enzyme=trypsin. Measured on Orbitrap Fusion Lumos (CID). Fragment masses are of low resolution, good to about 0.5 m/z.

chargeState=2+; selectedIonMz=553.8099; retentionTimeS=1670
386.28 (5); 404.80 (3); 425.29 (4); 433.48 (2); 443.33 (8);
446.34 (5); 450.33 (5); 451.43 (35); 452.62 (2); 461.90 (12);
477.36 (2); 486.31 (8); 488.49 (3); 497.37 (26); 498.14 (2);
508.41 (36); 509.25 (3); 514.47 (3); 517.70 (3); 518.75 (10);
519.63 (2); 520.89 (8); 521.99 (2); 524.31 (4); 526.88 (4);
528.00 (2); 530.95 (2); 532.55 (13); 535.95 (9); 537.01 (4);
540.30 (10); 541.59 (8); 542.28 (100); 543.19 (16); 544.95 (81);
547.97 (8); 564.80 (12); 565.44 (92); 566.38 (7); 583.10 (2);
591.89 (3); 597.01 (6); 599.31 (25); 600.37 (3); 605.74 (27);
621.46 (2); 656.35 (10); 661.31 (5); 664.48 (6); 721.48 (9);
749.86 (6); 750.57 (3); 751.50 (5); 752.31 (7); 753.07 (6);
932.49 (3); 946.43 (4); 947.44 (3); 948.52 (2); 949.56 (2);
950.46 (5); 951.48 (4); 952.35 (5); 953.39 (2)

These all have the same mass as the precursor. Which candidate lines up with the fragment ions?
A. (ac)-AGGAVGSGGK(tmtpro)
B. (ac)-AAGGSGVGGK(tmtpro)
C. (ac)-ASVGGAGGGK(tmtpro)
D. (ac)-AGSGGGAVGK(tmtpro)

Answer: B
Matched b and y ion counts: 8 for A, 14 for B, 8 for C and 6 for D.

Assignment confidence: 99%
Labelled peaks: y1 451.43; y2 508.41; y3 565.44; y4 664.48; y5 721.48; y8^2 461.90; y9^2 497.37; b5 386.28; b6 443.33; b7 542.28; b8 599.31; b9 656.35; b6-H2O 425.29; b7-H2O 524.31; precursor-H2O^2 544.95; y1 iso1 452.62; y2 iso1 509.25; b7 iso1 543.19; y3 iso1 566.38; b8 iso1 600.37